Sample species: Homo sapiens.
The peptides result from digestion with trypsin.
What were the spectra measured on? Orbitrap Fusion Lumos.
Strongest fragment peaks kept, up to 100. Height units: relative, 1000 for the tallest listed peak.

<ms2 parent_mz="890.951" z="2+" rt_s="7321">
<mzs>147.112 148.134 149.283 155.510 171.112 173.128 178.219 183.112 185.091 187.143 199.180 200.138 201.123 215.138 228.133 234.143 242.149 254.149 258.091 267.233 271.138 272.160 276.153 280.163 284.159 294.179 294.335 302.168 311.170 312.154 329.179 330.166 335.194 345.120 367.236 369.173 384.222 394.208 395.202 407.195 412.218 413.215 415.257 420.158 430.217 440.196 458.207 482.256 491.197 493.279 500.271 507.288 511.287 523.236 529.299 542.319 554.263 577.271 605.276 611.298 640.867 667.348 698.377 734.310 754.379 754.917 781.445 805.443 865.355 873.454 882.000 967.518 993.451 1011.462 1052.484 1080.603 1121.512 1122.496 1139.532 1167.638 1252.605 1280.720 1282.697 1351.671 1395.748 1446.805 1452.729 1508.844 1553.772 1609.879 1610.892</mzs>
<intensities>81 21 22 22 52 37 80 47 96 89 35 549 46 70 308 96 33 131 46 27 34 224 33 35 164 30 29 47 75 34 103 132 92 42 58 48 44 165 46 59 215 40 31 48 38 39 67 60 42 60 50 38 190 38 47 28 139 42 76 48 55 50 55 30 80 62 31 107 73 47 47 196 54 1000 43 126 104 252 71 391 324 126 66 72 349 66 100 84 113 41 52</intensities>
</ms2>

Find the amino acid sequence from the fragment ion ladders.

The precursor's neutral mass is 1779.887 Da, given m/z 890.951 and charge 2+.

y-ion ladder, read starting at the C-terminus, from H2O plus a proton (19.018):
y1 147.112: +128.094 = K
y2 276.153: +129.041 = E
y3 407.195: +131.042 = M
y4 554.263: +147.068 = F
y5 667.348: +113.085 = L/I
y6 754.379: +87.031 = S
y8 1011.462: +257.083 = possibly C(+57.02) + P, or E + Q
y9 1139.532: +128.070 = Q
y10 1252.605: +113.073 = L/I
y11 1351.671: +99.066 = V
y12 1452.729: +101.058 = T
y13 1553.772: +101.043 = T
Subtracting the last y ion from MH+: 227.12 = possibly A + R, or L/I + N, or Q + V

b-ion series, N-terminus onward, starting at 1.007 (a proton):
b2 228.133: +227.126 = possibly A + R, or L/I + N, or Q + V
b3 329.179: +101.046 = T
b5 529.299: +200.120 = possibly L/I + S, or T + V

These singly charged ions give only part of the sequence: <gap 227.126>TTVLQ<gap 257.083>SLFMEK. I and L are not distinguished.

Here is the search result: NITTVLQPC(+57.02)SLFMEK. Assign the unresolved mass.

227.126 = NI (calculated 227.127)
257.083 = PC(+57.02) (calculated 257.083)
Whole peptide: calculated 1779.890 Da, measured 1779.887.

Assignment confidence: secure
Matched peaks:
* 147.112 = y1
* 173.128 = TV-CO internal
* 183.112 = TV-H2O internal
* 187.143 = IT-CO internal
* 200.138 = a2
* 201.123 = TV internal
* 215.138 = IT internal
* 228.133 = b2
* 242.149 = LQ internal
* 258.091 = PC(+57.02) internal
* 276.153 = y2
* 284.159 = TTV-H2O internal
* 302.168 = TTV internal
* 311.170 = b3-H2O
* 312.154 = b3-NH3
* 329.179 = b3
* 345.120 = PC(+57.02)S internal
* 407.195 = y3
* 412.218 = b4-H2O
* 415.257 = ITTV internal
* 458.207 = PC(+57.02)SL internal
* 511.287 = b5-H2O
* 529.299 = b5
* 554.263 = y4
* 605.276 = PC(+57.02)SLF internal
* 667.348 = y5
* 754.379 = y6
* 993.451 = y8-H2O
* 1011.462 = y8
* 1121.512 = y9-H2O
* 1122.496 = y9-NH3
* 1139.532 = y9
* 1252.605 = y10
* 1351.671 = y11
* 1452.729 = y12
* 1553.772 = y13